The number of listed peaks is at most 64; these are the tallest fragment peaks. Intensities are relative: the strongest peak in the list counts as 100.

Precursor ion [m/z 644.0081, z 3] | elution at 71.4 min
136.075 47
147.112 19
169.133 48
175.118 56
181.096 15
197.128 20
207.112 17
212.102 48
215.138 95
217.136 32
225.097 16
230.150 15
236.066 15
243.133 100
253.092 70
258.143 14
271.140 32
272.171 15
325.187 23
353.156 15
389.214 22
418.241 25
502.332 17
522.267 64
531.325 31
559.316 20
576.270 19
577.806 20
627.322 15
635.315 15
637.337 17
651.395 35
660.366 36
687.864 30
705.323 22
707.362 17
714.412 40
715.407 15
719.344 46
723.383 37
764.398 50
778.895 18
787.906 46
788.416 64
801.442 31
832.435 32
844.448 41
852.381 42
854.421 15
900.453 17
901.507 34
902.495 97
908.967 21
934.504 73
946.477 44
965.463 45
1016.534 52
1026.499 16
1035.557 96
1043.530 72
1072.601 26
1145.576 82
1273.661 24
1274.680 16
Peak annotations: 175.12 -> y1 +R | 418.24 -> y3 +KD | 531.33 -> y4 +I | 660.37 -> y5 +E | 788.42 -> y6 +Q | 901.51 -> y7 +L | 1016.53 -> y8 +D | 1145.58 -> y9 +E | 1273.66 -> y10 +K | 637.34 -> y10++ | 687.86 -> y11++ +T | 723.38 -> y12++ +A | 787.91 -> y13++ +E | 844.45 -> y14++ +I | 908.97 -> y15++ +E | 243.13 -> b2 +IE | 778.90 -> y13-H2O++ | 900.45 -> y15-NH3++ | 627.32 -> b11-NH3++ | 215.14 -> a2
Interpretation: IEIEATKEDLQEIKDR
Confidence: almost certain
Mass error: -1.6 ppm | Matched intensity: 36% | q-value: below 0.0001 | Protein's organism: Mytilus edulis | Precursor neutral mass: 1929.002 Da | Residues whose order the peaks leave open: K14-D15

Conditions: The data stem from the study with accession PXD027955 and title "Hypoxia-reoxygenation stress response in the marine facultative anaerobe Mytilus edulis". This one is from Mytilus edulis. Recorded for this sample: material: digestive gland mitochondria; extract: phosphoprotein enrichment; treatment: normoxic control. Enzyme used for proteolysis: trypsin. Measured on Q Exactive.